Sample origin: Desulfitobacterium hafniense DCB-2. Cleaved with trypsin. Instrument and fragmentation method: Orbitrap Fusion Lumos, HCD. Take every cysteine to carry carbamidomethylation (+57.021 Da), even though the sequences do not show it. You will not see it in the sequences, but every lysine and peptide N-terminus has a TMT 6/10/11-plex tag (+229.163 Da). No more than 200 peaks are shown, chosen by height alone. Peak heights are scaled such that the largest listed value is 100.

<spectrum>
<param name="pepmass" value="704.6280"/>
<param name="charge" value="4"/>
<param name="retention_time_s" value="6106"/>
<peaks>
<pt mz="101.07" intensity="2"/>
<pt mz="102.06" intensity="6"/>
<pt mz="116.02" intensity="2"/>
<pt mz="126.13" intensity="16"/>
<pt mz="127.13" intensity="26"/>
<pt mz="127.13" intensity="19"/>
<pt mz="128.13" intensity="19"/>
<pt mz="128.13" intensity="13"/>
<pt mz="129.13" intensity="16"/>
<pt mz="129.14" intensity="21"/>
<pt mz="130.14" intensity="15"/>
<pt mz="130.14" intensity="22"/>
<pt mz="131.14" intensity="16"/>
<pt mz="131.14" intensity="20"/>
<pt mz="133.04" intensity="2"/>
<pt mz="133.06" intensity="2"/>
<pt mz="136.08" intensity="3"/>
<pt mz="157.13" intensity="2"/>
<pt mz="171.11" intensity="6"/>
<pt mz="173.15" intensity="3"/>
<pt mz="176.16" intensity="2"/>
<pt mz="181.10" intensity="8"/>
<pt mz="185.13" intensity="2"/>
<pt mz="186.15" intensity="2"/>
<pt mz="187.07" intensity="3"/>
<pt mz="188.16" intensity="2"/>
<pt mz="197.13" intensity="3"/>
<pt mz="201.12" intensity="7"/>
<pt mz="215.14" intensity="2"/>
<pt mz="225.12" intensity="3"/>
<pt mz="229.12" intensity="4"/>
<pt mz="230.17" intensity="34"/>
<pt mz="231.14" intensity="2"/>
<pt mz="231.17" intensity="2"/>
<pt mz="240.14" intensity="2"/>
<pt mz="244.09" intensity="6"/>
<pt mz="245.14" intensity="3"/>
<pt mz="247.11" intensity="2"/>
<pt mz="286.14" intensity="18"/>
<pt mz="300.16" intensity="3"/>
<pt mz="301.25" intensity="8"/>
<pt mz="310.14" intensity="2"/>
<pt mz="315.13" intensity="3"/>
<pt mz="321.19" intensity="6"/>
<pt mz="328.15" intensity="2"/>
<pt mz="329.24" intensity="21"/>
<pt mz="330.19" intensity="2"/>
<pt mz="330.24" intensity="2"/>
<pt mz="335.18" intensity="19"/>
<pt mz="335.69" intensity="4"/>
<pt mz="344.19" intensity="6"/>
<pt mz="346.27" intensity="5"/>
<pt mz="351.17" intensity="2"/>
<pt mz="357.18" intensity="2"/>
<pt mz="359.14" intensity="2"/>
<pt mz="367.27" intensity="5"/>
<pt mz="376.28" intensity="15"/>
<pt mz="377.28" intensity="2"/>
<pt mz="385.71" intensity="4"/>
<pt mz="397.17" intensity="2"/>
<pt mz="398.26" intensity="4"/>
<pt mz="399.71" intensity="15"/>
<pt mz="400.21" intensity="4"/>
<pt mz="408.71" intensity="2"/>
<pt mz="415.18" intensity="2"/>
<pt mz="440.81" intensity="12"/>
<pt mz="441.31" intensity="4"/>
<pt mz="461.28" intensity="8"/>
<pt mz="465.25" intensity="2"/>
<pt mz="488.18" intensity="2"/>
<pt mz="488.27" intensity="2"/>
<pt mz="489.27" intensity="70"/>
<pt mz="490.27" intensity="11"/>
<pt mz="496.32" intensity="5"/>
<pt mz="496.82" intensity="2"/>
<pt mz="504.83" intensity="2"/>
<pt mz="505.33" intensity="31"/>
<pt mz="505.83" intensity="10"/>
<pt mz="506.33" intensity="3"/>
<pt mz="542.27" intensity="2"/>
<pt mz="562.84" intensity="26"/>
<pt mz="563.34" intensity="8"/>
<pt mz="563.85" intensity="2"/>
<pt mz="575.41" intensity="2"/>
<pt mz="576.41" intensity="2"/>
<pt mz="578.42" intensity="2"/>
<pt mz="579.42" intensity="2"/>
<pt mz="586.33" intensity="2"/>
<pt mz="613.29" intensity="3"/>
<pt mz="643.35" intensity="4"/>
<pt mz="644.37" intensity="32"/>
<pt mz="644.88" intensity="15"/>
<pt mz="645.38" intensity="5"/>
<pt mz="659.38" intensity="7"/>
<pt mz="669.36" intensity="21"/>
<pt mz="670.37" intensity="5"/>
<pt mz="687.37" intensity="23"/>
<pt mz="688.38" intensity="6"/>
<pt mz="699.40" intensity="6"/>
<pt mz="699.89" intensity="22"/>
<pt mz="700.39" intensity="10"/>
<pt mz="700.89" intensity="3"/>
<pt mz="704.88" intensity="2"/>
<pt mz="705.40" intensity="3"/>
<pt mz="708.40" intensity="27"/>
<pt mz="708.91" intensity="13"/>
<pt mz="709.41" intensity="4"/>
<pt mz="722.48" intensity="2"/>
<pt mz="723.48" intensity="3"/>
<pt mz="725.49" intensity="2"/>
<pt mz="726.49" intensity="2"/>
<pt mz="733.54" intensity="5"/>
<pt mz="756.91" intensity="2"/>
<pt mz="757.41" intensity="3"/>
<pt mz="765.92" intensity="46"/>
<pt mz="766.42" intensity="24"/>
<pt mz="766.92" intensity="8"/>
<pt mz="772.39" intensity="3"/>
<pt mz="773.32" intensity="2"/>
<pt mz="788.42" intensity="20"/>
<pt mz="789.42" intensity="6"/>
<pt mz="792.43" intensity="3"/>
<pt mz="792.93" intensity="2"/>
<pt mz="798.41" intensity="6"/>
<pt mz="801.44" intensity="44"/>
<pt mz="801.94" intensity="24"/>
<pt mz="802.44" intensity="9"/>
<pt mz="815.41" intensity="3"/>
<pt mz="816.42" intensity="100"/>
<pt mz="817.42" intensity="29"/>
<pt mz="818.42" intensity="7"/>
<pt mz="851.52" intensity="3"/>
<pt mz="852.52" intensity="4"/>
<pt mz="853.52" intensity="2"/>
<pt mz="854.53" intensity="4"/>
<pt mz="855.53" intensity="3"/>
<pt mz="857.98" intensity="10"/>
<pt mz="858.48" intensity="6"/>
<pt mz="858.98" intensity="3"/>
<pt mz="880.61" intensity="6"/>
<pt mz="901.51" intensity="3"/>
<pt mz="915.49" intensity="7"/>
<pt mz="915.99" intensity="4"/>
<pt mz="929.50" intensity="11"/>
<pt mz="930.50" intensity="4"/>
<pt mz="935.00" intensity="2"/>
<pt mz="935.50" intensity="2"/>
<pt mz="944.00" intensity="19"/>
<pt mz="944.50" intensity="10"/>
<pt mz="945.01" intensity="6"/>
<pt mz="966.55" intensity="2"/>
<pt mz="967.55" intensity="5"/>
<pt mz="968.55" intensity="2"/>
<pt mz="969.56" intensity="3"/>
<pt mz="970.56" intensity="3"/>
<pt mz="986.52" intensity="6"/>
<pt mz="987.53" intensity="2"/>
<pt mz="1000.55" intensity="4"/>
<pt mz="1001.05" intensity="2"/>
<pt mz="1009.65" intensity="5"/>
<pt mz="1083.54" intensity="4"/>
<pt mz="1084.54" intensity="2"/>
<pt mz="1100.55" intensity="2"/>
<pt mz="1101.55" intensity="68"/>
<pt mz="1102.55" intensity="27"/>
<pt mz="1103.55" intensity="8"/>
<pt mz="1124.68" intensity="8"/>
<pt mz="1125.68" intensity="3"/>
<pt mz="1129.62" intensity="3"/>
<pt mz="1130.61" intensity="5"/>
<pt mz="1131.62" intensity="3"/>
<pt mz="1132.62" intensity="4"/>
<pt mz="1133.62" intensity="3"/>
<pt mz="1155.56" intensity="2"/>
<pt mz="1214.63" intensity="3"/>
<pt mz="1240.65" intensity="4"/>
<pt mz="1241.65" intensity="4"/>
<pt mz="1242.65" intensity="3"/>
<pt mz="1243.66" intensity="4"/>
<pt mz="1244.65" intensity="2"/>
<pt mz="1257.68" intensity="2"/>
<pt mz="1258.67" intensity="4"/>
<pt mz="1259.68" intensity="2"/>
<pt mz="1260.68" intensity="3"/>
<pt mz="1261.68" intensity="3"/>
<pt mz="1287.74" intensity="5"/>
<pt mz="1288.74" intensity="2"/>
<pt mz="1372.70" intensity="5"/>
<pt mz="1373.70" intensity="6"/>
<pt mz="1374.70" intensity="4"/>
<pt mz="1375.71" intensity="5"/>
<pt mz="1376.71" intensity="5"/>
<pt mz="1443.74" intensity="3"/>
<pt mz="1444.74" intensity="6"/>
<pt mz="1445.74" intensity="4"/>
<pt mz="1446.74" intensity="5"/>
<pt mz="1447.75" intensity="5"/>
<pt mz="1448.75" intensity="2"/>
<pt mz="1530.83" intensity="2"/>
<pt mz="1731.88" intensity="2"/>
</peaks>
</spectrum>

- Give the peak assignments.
  Q immonium = 101.07 | E immonium = 102.06 | reporter = 126.13 | reporter = 127.13 | reporter = 127.13 | reporter = 128.13 | reporter = 128.13 | reporter = 129.13 | reporter = 129.14 | reporter = 130.14 | reporter = 130.14 | reporter = 131.14 | reporter = 131.14 | C(cam) immonium = 133.04 | Y immonium = 136.08 | internal LA-CO = 157.13 | internal LG = 171.11 | internal LA = 185.13 | internal AD = 187.07 | internal DL-CO = 201.12 | internal DL = 229.12 | tag ion = 230.17 | tag ion isotope = 231.17 | internal DQ = 244.09 | internal LGD = 286.14 | internal ELG = 300.16 | a1 = 301.25 | internal PTE-H2O = 310.14 | internal ADQ = 315.13 | internal PTE = 328.15 | b1 = 329.24 | b1 isotope = 330.24 | internal GDLA = 357.18 | internal CPT = 359.14 | y2 2+ = 367.27 | y1 = 376.28 | y1 isotope = 377.28 | internal ELGD = 415.18 | y3 2+ = 440.81 | y3 2+ isotope = 441.31 | a2 = 461.28 | internal CPTE = 488.18 | b2 = 489.27 | b2 isotope = 490.27 | y4-H2O 2+ = 496.32 | y4-H2O 2+ isotope = 496.82 | y4 2+ = 505.33 | y4 2+ isotope = 505.83 | y4 2+ 2nd isotope = 506.33 | y5 2+ = 562.84 | y5 2+ isotope = 563.34 | y5 2+ 2nd isotope = 563.85 | b3 = 586.33 | internal PTELGD = 613.29 | y6 2+ = 644.37 | y6 2+ isotope = 644.88 | y6 2+ 2nd isotope = 645.38 | a4 = 659.38 | b4-H2O = 669.36 | b4-H2O isotope = 670.37 | b4 = 687.37 | b4 isotope = 688.38 | y7-H2O 2+ = 699.40 | y7-NH3 2+ = 699.89 | y7-NH3 2+ isotope = 700.39 | y7-NH3 2+ 2nd isotope = 700.89 | y7 2+ = 708.40 | y7 2+ isotope = 708.91 | y7 2+ 2nd isotope = 709.41 | y2 = 733.54 | y8-H2O 2+ = 756.91 | y8-NH3 2+ = 757.41 | y8 2+ = 765.92 | y8 2+ isotope = 766.42 | y8 2+ 2nd isotope = 766.92 | a5 = 788.42 | a5 isotope = 789.42 | y9-H2O 2+ = 792.43 | y9-H2O 2+ isotope = 792.93 | b5-H2O = 798.41 | y9 2+ = 801.44 | y9 2+ isotope = 801.94 | y9 2+ 2nd isotope = 802.44 | b5 = 816.42 | b5 isotope = 817.42 | b5 2nd isotope = 818.42 | y10 2+ = 857.98 | y10 2+ isotope = 858.48 | y10 2+ 2nd isotope = 858.98 | y3 = 880.61 | a6 = 901.51 | y11 2+ = 915.49 | y11 2+ isotope = 915.99 | b6 = 929.50 | b6 isotope = 930.50 | y12-H2O 2+ = 935.00 | y12-H2O 2+ isotope = 935.50 | y12 2+ = 944.00 | y12 2+ isotope = 944.50 | y12 2+ 2nd isotope = 945.01 | b7 = 986.52 | b7 isotope = 987.53 | y13 2+ = 1000.55 | y13 2+ isotope = 1001.05 | y4 = 1009.65 | b8-H2O = 1083.54 | b8-H2O isotope = 1084.54 | b8 = 1101.55 | b8 isotope = 1102.55 | b8 2nd isotope = 1103.55 | y5 = 1124.68 | y5 isotope = 1125.68 | b9 = 1214.63 | y6 = 1287.74 | y6 isotope = 1288.74 | y8 = 1530.83

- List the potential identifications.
  1) VCPTELGDLADQYDEFKK - 99%

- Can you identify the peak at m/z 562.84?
  m/z 562.84 is y5 2+: the last 5 residues (DEFKK), charge 2+.